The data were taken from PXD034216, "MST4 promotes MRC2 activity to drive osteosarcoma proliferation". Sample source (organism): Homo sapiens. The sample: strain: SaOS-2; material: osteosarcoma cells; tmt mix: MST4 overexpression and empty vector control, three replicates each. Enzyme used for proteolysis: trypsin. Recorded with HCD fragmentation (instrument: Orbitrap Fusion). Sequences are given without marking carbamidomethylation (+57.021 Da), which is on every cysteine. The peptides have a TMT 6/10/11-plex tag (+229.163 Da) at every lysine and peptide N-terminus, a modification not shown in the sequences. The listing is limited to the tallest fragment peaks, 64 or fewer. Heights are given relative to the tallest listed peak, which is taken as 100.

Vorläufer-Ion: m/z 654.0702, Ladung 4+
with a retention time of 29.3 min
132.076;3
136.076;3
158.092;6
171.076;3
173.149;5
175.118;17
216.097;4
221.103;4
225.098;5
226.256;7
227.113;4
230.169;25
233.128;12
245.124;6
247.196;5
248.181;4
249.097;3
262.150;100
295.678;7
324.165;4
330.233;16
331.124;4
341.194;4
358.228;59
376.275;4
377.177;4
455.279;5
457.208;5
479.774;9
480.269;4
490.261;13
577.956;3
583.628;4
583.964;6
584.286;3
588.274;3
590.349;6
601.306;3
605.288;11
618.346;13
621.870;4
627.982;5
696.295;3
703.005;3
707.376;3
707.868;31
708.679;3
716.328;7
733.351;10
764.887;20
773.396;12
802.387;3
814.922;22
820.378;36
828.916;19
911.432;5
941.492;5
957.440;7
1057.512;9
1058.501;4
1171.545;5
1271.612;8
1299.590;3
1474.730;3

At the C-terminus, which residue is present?
Residue: arginine (R).

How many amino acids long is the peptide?
20 amino acid residues.

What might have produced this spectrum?
QPYPSRPPFDNQHSQDLDSR [0.99]

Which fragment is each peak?
y2 262.150, b1 358.228, y7 820.378, b10(2+) 707.868, cleaved tag 230.169, b11(2+) 764.887, b12(2+) 828.916, y1 175.118, a1 330.233, y4 490.261, b3 618.346, y5 605.288, y6 733.351, y8 957.440, a3 590.349, y2-NH3 245.124, y1-NH3 158.092, b6-NH3 941.492, b2 455.279, internal PPFD 457.208, internal HS 225.098, y3 377.177, internal SQD 331.124, internal SQ 216.097, internal PSR 341.194, internal PYPSR 601.306, immonium Y 136.076, b16(3+) 708.679

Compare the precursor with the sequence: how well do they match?
Taking 654.0715 as the calculated m/z, the error equals -2.1 ppm.

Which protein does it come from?
Tight junction protein 1 (TJP1, Q07157), residues 1098 to 1117.

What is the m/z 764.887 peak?
m/z 764.887 is assigned as b11(2+), that is, the first 11 residues (QPYPSRPPFDN), charge 2+.